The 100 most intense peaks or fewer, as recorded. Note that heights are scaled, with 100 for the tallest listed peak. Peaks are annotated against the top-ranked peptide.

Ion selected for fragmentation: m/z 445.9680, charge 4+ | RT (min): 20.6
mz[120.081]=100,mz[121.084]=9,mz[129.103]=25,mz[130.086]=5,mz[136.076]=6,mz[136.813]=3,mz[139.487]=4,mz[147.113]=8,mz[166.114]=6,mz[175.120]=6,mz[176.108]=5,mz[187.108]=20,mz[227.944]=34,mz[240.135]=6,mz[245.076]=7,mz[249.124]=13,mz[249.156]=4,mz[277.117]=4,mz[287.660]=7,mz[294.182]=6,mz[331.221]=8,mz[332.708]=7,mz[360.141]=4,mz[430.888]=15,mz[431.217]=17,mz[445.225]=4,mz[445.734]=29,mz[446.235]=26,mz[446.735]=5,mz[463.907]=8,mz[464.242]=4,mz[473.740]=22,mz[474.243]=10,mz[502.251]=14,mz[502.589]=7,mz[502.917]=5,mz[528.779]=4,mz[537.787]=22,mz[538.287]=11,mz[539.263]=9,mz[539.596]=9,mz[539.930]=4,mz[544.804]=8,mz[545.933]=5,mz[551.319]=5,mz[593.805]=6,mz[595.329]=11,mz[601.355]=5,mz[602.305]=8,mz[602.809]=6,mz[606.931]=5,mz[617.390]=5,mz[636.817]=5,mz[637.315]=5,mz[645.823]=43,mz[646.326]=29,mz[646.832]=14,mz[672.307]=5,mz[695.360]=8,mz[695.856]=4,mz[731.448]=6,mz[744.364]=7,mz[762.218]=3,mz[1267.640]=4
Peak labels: 175.120 = y1 +R; 331.221 = y2 +R; 166.114 = y2 2+; 287.660 = y4 2+ +QD; 473.740 = y8 2+; 537.787 = y9 2+ +K; 602.305 = y10 2+ +E; 645.823 = y11 2+ +S; 430.888 = y11 3+; 695.360 = y12 2+ +V; 463.907 = y12 3+; 502.251 = y13 3+ +D; 277.117 = b2 +FE; 672.307 = y5-NH3; 528.779 = y9-H2O 2+; 593.805 = y10-NH3 2+; 636.817 = y11-H2O 2+; 744.364 = y13-NH3 2+; 249.124 = a2; 187.108 = internal VS; 245.076 = internal ED; 120.081 = imm. F; 121.084 = imm. F iso1; 464.242 = y12 3+ iso1; 474.243 = y8 2+ iso1; 502.589 = y13 3+ iso1; 538.287 = y9 2+ iso1; 602.809 = y10 2+ iso1; 637.315 = y11-H2O 2+ iso1; 646.326 = y11 2+ iso1; 646.832 = y11 2+ iso2; 695.856 = y12 2+ iso1
Candidate: FEDVSEKGSLDQDRR [almost certain, 99%]
Mods: none | Chemical formula: C73H117N23O29 | Calculated monoisotopic mass: 1779.8388 Da | Share of listed intensity explained: 61% | Bonds covered: 9 of 14 | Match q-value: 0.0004 | Measured neutral mass: 1779.843 Da

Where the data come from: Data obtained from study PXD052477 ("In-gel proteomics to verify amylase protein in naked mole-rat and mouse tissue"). Species in the dataset: Mus musculus and Heterocephalus glaber. Recorded for this sample: extract: in-gel tryptic digest. enzyme=trypsin. Run on Orbitrap Exploris 480, fragmented with HCD.